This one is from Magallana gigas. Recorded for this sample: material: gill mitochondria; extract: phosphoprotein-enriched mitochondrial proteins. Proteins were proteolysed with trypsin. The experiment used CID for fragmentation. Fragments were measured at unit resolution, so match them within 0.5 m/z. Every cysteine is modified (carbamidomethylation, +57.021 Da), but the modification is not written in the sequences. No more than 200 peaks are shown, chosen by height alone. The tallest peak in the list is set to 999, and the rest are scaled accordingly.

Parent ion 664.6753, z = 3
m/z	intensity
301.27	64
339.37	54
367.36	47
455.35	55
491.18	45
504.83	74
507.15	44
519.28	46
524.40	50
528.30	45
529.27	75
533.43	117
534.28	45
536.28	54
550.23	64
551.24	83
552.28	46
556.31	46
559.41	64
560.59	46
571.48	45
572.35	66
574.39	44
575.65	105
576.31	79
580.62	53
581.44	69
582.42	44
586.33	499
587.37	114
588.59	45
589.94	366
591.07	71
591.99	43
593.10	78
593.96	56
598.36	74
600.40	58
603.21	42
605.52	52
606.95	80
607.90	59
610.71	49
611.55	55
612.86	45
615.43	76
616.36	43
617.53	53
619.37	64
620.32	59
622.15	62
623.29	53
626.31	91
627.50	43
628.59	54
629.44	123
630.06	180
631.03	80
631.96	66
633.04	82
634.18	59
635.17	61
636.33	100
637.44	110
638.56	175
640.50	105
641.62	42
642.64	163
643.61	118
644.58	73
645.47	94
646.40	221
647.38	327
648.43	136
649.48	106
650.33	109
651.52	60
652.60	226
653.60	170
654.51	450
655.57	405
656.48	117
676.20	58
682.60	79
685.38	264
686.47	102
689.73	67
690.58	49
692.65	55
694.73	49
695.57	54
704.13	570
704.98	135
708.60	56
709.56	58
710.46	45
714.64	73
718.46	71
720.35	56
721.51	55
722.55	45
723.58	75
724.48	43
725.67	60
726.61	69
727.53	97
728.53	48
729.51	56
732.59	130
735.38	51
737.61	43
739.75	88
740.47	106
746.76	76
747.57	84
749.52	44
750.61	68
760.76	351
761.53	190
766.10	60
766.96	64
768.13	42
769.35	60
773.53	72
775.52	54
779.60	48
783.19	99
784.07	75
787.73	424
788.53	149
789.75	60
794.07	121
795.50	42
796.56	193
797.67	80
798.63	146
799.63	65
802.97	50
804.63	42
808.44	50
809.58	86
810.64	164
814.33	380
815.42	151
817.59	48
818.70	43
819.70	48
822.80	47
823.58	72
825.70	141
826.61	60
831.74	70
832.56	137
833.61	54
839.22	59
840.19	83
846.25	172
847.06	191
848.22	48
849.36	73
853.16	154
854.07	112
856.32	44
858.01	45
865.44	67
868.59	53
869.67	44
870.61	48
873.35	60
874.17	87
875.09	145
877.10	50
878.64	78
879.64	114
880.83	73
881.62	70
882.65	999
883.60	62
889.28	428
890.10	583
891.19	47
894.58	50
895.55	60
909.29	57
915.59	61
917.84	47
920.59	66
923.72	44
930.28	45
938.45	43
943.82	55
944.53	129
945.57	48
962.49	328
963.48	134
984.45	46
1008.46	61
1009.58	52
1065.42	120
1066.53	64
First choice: DLETHMPLAGIEVGDIGPK
Probability correct: 0.99
Elemental formula: C87H142N22O29S
Theoretical neutral mass: 1991.0034 Da
Mass error: +0.3 ppm
Share of listed intensity explained: 22%
Bond coverage: 8 of 18
Precursor neutral mass: 1991.004 Da
Peak labels:
882.65: y(17)^2
704.13: b(13)^2
586.33: y(6)
654.51: b(12)^2
814.33: y(8)
589.94: b(11)^2
685.38: y(7)
815.42: y(8) isotope
875.09: b(17)^2
732.59: b(14)^2
1065.42: b(10)
533.43: b(10)^2
587.37: y(6) isotope
686.47: y(7) isotope
529.27: y(5)
1066.53: b(10) isotope
1008.46: b(9)